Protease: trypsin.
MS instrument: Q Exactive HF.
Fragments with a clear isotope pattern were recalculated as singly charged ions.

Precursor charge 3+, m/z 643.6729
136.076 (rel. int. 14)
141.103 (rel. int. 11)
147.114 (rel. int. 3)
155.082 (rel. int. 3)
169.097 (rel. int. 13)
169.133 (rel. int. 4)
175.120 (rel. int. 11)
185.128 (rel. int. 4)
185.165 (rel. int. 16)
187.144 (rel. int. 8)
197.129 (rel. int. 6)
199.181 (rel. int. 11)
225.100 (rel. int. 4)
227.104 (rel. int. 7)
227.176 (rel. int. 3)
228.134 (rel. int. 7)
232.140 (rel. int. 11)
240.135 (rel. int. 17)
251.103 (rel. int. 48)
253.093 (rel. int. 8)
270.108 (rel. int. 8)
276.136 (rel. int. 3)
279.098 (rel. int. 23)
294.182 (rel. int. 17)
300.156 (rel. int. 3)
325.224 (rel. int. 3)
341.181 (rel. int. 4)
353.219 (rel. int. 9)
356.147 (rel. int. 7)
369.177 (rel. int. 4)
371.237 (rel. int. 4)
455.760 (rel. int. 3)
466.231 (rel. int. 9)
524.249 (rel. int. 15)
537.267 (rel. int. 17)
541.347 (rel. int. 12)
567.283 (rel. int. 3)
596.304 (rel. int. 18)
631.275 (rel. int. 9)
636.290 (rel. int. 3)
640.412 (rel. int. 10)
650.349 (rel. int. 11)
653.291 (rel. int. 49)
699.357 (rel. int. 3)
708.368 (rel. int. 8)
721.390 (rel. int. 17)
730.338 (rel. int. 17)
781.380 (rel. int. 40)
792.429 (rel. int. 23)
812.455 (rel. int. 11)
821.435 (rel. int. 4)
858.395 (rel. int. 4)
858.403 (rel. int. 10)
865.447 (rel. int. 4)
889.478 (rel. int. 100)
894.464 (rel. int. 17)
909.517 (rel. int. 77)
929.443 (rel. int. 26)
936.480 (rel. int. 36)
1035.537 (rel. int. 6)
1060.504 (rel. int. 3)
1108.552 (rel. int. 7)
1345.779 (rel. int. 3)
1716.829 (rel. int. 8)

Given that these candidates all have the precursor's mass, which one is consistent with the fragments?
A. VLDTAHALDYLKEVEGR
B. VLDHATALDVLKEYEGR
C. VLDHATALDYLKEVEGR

It is B, VLDHATALDVLKEYEGR.

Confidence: very high, 99%
Annotated peaks:
* 175.120 = y1
* 232.140 = y2
* 524.249 = y4
* 653.291 = y5
* 781.380 = y6
* 894.464 = y7
* 1108.552 = y9
* 1716.829 = y15
* 708.368 = b7
* 821.435 = b8
* 936.480 = b9
* 1035.537 = b10
* 185.165 = a2
* 300.156 = internal ALD
* 136.076 = immonium Y